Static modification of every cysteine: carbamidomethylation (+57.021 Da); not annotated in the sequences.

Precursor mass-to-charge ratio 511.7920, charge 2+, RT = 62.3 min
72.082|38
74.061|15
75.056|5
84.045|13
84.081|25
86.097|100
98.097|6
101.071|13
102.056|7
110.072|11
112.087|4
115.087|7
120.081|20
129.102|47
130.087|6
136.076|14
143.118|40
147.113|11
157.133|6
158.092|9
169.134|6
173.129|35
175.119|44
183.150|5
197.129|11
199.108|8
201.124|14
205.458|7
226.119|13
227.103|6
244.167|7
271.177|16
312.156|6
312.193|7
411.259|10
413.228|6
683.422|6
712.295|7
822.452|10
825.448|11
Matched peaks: y1-H2O 129.102, Imm-V 72.082, a2 173.129, Imm-K-NH3 84.081, Imm-F 120.081, a1 74.061, b2 201.124, y1 147.113, y6 822.452, y1-NH3 130.087
Peptide call: TVVDKWFK
Reliability: very likely, 90%
Modifications: none
Elemental formula: C50H75N11O12
Calculated monoisotopic mass: 1021.5597 Da
Error: +9.6 ppm
Intensity explained: 35%
Order not fixed by the main ion series: T1-V2, V3-F7

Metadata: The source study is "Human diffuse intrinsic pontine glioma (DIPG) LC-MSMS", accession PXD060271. The biological source of the sample is Homo sapiens. Sample details: material: cells; extract: anti-Flag immunoprecipitation. The peptides result from digestion with trypsin. The measurements used Q Exactive HF as the mass spectrometer and HCD for fragmentation.